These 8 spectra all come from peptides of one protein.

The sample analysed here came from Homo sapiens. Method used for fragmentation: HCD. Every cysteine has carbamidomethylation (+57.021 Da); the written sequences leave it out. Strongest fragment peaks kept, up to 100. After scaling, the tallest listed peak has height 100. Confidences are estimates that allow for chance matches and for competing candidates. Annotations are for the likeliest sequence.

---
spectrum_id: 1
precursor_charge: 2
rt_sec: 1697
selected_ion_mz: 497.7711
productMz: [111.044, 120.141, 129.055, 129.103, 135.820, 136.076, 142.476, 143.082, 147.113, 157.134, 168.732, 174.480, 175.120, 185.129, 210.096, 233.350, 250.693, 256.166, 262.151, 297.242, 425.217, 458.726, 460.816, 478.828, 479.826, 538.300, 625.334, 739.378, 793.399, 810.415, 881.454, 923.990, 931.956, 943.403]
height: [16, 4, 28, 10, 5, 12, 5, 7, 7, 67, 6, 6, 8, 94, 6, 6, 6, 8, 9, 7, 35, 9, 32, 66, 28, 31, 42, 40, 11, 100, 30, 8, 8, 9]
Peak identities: y1 175.120, y2 262.151, y3 425.217, y4 538.300, y5 625.334, y6 739.378, y7 810.415, y8 881.454, b2 185.129, b3 256.166, a2 157.134, internal AA 143.082, imm(Y) 136.076
Putative peptide: LAANSLYSR
Match probability: 0.99

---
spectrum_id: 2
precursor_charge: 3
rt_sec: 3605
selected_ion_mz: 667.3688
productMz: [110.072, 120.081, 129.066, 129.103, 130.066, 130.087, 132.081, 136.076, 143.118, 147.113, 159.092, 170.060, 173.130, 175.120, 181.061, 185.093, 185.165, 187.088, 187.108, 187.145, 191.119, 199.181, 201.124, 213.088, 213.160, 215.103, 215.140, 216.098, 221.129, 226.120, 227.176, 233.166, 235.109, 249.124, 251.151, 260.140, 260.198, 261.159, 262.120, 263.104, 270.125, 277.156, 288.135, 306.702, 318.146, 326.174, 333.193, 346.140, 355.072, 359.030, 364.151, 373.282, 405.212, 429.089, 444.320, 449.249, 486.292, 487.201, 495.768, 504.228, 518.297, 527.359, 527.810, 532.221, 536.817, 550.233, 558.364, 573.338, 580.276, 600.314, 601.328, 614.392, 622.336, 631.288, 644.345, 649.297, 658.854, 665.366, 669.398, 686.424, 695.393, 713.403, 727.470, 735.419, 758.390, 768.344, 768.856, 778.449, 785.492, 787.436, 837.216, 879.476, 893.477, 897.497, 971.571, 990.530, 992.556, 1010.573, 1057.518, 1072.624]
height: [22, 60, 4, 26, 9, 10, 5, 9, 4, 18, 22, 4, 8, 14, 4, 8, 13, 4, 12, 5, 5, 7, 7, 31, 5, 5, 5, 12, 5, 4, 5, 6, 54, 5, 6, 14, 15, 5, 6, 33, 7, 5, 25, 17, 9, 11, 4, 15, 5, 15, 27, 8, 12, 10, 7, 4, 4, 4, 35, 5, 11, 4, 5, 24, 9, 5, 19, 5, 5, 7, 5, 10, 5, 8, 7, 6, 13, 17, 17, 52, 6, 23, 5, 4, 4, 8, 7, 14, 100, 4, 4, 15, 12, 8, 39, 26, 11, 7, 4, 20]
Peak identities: y1 147.113, y2 261.159, y4 405.212, y5 518.297, y6 665.366, y7 778.449, y8 893.477, y9 990.530, y9 2+ 495.768, b5 600.314, b6 713.403, b8 2+ 449.249, b9 1010.573, y1-H2O 129.103, y1-NH3 130.087, b2-H2O 185.093, b6-H2O 695.393, b8-H2O 879.476, b9-H2O 992.556, internal IPD 326.174, imm(H) 110.072, imm(F) 120.081
Putative peptide: TTIHFIPSIPDIFLSGNK
Match probability: 0.99

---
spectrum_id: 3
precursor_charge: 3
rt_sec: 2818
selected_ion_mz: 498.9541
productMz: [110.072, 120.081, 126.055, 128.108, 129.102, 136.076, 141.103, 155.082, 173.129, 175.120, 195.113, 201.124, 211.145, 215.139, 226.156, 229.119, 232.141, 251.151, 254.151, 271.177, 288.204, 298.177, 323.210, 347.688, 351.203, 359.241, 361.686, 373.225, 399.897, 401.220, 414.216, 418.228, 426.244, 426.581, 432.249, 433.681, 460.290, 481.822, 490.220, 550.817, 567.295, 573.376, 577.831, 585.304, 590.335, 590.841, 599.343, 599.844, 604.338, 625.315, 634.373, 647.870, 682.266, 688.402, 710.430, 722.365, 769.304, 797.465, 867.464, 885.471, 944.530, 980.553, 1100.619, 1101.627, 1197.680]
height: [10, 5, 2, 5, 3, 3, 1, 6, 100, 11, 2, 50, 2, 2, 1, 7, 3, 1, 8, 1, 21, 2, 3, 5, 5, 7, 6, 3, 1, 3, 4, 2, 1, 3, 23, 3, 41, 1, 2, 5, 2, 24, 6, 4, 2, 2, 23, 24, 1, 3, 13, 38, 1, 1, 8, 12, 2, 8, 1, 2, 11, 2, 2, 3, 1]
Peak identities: y1 175.120, y2 288.204, y3 359.241, y4 460.290, y5 573.376, y6 710.430, y7 797.465, y8 944.530, y10 1100.619, y10 2+ 550.817, y11 1197.680, y11 2+ 599.343, y11 3+ 399.897, y12 2+ 647.870, y12 3+ 432.249, b2 201.124, b3 298.177, y2-NH3 271.177, y11-H2O 2+ 590.335, a2 173.129, internal PG 155.082, internal PP 195.113, internal LP 211.145, internal LT 215.139, internal HL 251.151, internal PGV 254.151, internal PPGV 351.203, internal PGVF 401.220, internal PPGVFS 585.304, internal PGVFSH 625.315, imm(H) 110.072, imm(F) 120.081, y11-H2O 2+ isotope 590.841, y11 2+ isotope 599.844, y10 isotope 1101.627
Putative peptide: SLPPGVFSHLTALR
Match probability: 0.99

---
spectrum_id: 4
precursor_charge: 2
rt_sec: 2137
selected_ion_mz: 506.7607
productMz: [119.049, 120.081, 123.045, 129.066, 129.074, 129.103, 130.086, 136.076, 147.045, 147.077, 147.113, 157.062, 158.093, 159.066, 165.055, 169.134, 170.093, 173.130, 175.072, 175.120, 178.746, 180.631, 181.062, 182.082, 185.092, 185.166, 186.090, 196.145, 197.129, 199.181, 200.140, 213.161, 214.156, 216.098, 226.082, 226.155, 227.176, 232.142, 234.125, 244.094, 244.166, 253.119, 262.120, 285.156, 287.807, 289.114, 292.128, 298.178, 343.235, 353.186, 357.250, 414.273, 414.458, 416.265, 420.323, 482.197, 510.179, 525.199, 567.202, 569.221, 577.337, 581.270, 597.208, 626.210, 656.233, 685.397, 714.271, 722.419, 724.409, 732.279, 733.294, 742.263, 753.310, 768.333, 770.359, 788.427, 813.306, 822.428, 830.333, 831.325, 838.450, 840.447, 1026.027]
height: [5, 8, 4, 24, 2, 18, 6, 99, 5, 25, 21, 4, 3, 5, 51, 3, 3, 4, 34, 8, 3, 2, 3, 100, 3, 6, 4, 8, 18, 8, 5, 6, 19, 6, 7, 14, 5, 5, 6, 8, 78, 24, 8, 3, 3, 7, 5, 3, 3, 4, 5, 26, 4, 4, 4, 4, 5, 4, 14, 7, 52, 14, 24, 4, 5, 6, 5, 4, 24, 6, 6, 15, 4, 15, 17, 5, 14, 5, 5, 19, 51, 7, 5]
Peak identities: y1 147.113, y2 244.166, y3 357.250, y4 414.273, y5 577.337, y6 724.409, y7 838.450, b2 175.072, b3 289.114, y1-H2O 129.103, y1-NH3 130.086, y2-H2O 226.155, b2-H2O 157.062, a2 147.077, internal NF-CO 234.125, internal NF 262.120, imm(F) 120.081, imm(Y) 136.076
Putative peptide: SSNFYGLPK
Match probability: 0.99

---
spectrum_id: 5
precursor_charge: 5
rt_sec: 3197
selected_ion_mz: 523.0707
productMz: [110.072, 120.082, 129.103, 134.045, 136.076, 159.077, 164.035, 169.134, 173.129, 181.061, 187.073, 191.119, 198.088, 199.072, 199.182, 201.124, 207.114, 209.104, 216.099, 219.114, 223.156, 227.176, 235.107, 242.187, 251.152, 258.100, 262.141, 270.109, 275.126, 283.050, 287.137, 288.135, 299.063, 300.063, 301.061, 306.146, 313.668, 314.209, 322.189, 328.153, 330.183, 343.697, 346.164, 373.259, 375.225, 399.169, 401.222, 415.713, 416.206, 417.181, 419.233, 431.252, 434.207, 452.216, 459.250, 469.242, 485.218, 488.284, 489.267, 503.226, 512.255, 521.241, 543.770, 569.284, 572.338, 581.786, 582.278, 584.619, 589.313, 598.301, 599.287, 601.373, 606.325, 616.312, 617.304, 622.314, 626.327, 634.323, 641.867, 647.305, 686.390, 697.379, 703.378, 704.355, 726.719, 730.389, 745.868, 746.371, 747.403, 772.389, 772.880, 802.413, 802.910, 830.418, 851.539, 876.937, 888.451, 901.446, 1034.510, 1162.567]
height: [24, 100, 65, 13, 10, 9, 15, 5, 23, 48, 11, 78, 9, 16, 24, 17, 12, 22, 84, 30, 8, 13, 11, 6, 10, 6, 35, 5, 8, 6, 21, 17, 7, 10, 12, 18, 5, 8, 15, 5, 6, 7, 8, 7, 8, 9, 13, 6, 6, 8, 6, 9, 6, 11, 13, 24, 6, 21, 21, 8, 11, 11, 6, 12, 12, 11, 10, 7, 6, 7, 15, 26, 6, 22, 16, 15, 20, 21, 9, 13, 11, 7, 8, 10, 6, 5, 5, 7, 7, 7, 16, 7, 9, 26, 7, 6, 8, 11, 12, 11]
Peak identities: y1 134.045, y2 262.141, y3 375.225, y4 489.267, y5 626.327, y5 2+ 313.668, y7 830.418, y7 2+ 415.713, y9 1034.510, y11 1162.567, y11 2+ 581.786, y12 2+ 647.305, y14 2+ 772.389, y16 3+ 584.619, y17 3+ 622.314, y20 3+ 726.719, b2 216.099, b3 287.137, b4 434.207, b5 521.241, b6 634.323, b7 747.403, b21 3+ 746.371, b2-H2O 198.088, b2-NH3 199.072, b3-NH3 270.109, b4-NH3 417.181, b5-H2O 503.226, b6-H2O 616.312, a6 606.325, internal AFS-H2O 288.135, internal AFS 306.146, internal SLI 314.209, internal LAH 322.189, internal AHH 346.164, internal AFSL 419.233, internal LAHH 459.250, imm(H) 110.072, imm(F) 120.082
Putative peptide: SQAFSLILAHHIMGAGFGFHNIKD
Match probability: 0.99

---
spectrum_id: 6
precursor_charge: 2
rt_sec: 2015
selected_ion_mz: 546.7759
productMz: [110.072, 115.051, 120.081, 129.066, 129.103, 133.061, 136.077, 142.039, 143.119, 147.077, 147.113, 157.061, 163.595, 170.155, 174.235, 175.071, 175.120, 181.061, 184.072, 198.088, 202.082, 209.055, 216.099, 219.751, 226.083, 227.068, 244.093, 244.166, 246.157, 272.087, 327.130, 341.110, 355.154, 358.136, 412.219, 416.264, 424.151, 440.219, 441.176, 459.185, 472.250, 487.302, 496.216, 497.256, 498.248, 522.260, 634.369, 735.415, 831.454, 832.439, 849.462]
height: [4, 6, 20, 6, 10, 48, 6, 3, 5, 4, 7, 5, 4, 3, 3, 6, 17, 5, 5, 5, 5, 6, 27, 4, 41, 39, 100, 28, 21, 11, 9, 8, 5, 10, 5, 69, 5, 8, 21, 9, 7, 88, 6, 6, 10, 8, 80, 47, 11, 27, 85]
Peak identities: y1 175.120, y2 246.157, y4 416.264, y5 487.302, y6 634.369, y7 735.415, y8 849.462, b2 244.093, b3 358.136, b4 459.185, y8-H2O 831.454, y8-NH3 832.439, b2-H2O 226.083, b2-NH3 227.068, b3-NH3 341.110, b4-H2O 441.176, a2 216.099, internal AG 129.066, imm(F) 120.081
Putative peptide: DQNTFAGLAR
Match probability: 0.99

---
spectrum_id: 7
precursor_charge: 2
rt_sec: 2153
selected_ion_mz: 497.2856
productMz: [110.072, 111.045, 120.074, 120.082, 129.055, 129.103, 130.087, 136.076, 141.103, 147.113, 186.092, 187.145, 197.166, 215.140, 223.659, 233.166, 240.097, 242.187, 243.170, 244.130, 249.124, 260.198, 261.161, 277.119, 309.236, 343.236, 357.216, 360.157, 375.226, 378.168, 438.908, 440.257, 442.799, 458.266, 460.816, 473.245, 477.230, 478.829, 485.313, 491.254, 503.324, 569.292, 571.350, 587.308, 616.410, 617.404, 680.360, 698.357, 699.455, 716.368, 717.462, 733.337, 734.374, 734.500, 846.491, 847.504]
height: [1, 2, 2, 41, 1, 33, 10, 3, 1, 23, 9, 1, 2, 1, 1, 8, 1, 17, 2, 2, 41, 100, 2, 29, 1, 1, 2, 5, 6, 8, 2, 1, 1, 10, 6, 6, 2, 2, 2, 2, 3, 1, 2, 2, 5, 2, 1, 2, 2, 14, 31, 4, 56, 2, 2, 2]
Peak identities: y1 147.113, y2 260.198, y3 375.226, y4 503.324, y5 616.410, y6 717.462, y7 846.491, b2 277.119, b3 378.168, b4 491.254, b6 734.374, y1-H2O 129.103, y1-NH3 130.087, y2-H2O 242.187, y2-NH3 243.170, y3-H2O 357.216, y4-H2O 485.313, b3-H2O 360.157, b4-H2O 473.245, b6-H2O 716.368, a2 249.124, internal TL-CO 187.145, internal TL 215.140, internal KD 244.130, internal TLK 343.236, internal TLKD 458.266, imm(F) 120.082
Putative peptide: FETLKDLK
Match probability: 0.99

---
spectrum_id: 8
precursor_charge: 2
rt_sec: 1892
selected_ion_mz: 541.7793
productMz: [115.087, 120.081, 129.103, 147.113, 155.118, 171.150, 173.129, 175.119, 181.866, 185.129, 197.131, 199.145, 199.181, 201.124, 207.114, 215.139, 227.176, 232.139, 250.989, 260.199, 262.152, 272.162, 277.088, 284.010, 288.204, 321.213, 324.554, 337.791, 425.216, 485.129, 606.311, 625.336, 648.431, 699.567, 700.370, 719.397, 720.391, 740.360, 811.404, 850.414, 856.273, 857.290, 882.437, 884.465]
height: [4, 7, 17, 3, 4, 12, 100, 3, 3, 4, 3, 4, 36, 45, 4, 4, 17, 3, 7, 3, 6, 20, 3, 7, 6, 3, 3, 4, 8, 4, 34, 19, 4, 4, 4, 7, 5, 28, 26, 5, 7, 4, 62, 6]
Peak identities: y1 175.119, y2 262.152, y3 425.216, y5 625.336, y6 740.360, y7 811.404, y8 882.437, b2 201.124, b3 272.162, a2 173.129, internal LA 185.129
Putative peptide: SLAAN(deam)SLYSR
Match probability: 0.99

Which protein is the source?
Toll-like receptor 5 (TLR5, O60602).

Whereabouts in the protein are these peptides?
SLAANSLYSR (202-211), LAANSLYSR (203-211), SQAFSLILAHHIMGAGFGFHNIKD (253-276), DQNTFAGLAR (278-287), FETLKDLK (308-315), SSNFYGLPK (353-361), TTIHFIPSIPDIFLSGNK (397-414), SLPPGVFSHLTALR (516-529).

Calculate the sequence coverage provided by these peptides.
Covered: 93 of 858 residues = 11%.